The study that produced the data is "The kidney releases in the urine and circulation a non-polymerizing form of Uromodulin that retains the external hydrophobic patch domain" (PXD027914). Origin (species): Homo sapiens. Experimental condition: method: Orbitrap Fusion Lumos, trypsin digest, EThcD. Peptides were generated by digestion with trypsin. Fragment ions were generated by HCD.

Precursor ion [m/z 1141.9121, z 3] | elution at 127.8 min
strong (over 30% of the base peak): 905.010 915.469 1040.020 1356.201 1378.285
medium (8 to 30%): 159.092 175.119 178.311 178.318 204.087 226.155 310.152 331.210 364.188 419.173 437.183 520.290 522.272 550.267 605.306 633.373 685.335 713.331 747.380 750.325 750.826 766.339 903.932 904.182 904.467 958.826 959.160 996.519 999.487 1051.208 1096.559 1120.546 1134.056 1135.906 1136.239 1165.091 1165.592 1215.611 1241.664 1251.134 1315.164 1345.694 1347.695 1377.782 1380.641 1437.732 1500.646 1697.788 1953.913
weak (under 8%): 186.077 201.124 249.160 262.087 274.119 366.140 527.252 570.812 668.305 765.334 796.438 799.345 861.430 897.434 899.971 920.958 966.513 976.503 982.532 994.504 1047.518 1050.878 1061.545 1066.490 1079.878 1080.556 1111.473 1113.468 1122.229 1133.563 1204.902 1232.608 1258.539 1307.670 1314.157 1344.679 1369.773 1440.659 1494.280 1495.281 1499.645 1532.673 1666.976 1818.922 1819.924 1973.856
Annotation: y(1) +R (175.119); y(6) (747.380); y(8) +PA (915.469); y(10)^2 +PK (570.812); y(11) +T (1241.664); y(19)^2 (1040.020); y(20)^2 +I (1096.559); y(21)^2 +H (1165.091); y(22)^2 +T (1215.611); y(23)^2 +A (1251.134); y(24)^2 +L (1307.670); y(25)^2 +P (1356.201); y(26)^2 +Y (1437.732); y(27)^2 +L (1494.280); y(27)^3 (996.519); y(28)^3 +Y (1050.878); y(29)^3 +S (1079.878); b(2) +WS (274.119); b(3) +Y (437.183); b(4) +L (550.267); b(5) +Y (713.331); b(8) +PLA (994.504); b(10) +TH (1232.608); b(11) +I (1345.694); y(25)-17^2 (1347.695); b(3)-18 (419.173); b(20)-18^2 (1133.563); a(4) (522.272); a(5) (685.335); a(8) (966.513); prec-18^3 (1135.906); prec-17^3 (1136.239); int(PK) (226.155); int(ATH) (310.152); int(SYL) (364.188); int(PLATH) (520.290); int(SYLY) (527.252); int(PLATHI) (633.373); immonium W (159.092); y(28)^3 M+1 (1051.208); b(20)-18^2 M+1 (1134.056); y(21)^2 M+1 (1165.592)
Peptide: WSYLYPLATHIPNSGSFTFTPKPAPPSYQR (99%)
PTMs: none | Error: +1.7 ppm | Bonds covered: 16 of 29 | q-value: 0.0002 | Protein match: Sushi domain-containing protein 2 (SUSD2, Q9UGT4) | Position in protein: 214-243 | Species: Homo sapiens | Observed mass: 3422.714 Da | Residues the ladder does not order: P12-F19, P21-K22, P23-A24, P25-Q29